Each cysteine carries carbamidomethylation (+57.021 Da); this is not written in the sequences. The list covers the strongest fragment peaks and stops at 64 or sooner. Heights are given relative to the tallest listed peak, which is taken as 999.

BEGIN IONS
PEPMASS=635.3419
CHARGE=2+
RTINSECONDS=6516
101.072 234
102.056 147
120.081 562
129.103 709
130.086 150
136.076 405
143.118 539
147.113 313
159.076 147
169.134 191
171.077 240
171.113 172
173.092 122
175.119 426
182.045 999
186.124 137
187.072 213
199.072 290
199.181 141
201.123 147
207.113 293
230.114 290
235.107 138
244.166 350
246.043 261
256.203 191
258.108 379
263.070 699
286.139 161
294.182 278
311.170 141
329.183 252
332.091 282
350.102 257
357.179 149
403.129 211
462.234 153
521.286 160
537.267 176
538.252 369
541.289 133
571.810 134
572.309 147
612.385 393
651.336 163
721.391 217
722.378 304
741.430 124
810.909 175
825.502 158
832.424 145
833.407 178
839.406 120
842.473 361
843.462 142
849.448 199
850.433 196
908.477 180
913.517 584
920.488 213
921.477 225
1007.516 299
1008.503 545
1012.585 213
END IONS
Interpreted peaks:
913.517  y8
175.119  y1
612.385  y5
258.108  b3
842.473  y7
230.114  a3
329.183  a4
187.072  b2
1012.585  y9
850.433  b9-H2O
286.139  int(N(deam)AV)
357.179  b4
159.076  a2
102.056  Imm-E
741.430  y6
Match: AN(deam)AVATEPILNR
Probability correct: 98%
Calculated mass: 1268.6725 Da
Explained intensity: 24%
Backbone bonds with an ion: 7 of 11
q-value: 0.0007

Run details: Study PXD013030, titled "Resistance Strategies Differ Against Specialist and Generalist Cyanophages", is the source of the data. The sample: organism: Synechococcus; treatment: cyanophage infection. The digest was prepared with trypsin. Fragment spectra were generated by HCD and measured on Q Exactive.